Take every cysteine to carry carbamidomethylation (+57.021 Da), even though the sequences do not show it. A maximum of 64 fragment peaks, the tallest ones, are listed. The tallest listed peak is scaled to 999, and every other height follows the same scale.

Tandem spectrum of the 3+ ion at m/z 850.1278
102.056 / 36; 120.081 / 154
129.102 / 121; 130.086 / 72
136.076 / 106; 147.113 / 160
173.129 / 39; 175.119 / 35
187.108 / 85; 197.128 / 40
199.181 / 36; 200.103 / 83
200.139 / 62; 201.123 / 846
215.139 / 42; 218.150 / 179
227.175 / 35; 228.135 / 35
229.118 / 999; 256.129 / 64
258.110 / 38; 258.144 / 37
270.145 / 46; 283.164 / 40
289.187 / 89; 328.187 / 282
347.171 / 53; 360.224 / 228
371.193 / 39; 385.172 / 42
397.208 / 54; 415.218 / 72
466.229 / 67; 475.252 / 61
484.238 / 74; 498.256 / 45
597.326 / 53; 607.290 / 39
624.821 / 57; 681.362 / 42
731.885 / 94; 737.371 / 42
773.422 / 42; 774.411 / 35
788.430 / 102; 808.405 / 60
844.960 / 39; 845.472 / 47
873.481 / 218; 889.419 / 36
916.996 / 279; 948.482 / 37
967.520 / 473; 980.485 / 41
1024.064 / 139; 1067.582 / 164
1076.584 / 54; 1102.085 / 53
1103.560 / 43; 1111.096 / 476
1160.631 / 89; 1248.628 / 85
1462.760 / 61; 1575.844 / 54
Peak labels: {"y1 +K": 147.113, "y2 +A": 218.150, "y3 +A": 289.187, "y4 +A": 360.224, "y5 +D": 475.252, "y9": 773.422, "y11 +RF": 1076.584, "y13 +GD": 1248.628, "y13++": 624.821, "y14++ +I": 681.362, "y15 +T": 1462.760, "y15++": 731.885, "y16 +L": 1575.844, "y16++": 788.430, "y18++ +GL": 873.481, "y20++ +TS": 967.520, "y21++ +L": 1024.064, "y22++ +S": 1067.582, "y23++ +S": 1111.096, "y24++ +V": 1160.631, "b2 +DL": 229.118, "b3 +V": 328.187, "b4 +S": 415.218, "b18++": 916.996, "y1-H2O": 129.102, "y1-NH3": 130.086, "y2-H2O": 200.139, "y23-H2O++": 1102.085, "b4-H2O": 397.208, "b5-H2O": 484.238, "b6-H2O": 597.326, "a2": 201.123, "internal VS": 187.108, "internal LT-H2O": 197.128, "internal LL-CO": 199.181, "internal LT": 215.139, "internal LL": 227.175, "internal DAA": 258.110, "internal SGL": 258.144, "internal ALDA": 371.193, "immonium F": 120.081}
Candidate sequences:
* DLVSSLTSGLLTIGDRFGGALDAAAK - 99%
PTMs: none; Molecular formula: C111H186N30O38; Monoisotopic mass: 2547.3544 Da
Likely interfering peptide: LCYVALDFEQEMATAASSSSLEK, 3+, precursor 850.73. Ions: b5 607.290, y7 737.371, y8 808.405, y10 980.485

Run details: The study's record names Homo sapiens and Mus musculus. Experimental condition: strain: 4T1 (breast cancer cell line); material: exosomes from cell culture supernatant; extract: sequential ultracentrifugation, tryptic digest. Enzymatic digestion was performed using trypsin. Fragmentation: HCD.